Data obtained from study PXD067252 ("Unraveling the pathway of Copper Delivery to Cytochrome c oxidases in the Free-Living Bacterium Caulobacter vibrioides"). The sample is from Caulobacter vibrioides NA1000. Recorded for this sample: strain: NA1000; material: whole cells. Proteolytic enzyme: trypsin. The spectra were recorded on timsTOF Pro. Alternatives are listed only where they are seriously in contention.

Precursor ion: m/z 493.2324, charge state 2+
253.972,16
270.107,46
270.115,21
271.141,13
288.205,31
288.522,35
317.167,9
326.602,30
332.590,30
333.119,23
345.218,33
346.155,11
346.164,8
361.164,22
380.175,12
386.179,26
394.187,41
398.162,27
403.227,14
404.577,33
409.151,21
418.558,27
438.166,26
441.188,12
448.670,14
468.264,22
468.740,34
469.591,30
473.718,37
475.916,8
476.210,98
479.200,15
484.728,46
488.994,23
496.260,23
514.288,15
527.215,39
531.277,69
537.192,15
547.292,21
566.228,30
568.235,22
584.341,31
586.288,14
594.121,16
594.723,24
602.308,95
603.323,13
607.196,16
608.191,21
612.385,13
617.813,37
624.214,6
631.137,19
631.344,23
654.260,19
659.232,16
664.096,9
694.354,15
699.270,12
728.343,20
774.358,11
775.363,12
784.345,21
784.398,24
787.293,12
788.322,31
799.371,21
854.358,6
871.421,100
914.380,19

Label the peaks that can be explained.
345.22 y3 +PTK
531.28 y5 +GE
602.31 y6 +A
774.36 y8 +GD
871.42 y9 +P
438.17 b5-NH3
624.21 b7-NH3
484.73 precursor-NH3^2
270.11 int. PGD

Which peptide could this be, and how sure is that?
NPGDAGEPTK (very strong)

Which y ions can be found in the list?
y3, y5, y6, y8 and y9.

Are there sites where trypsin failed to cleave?
The peptide contains none.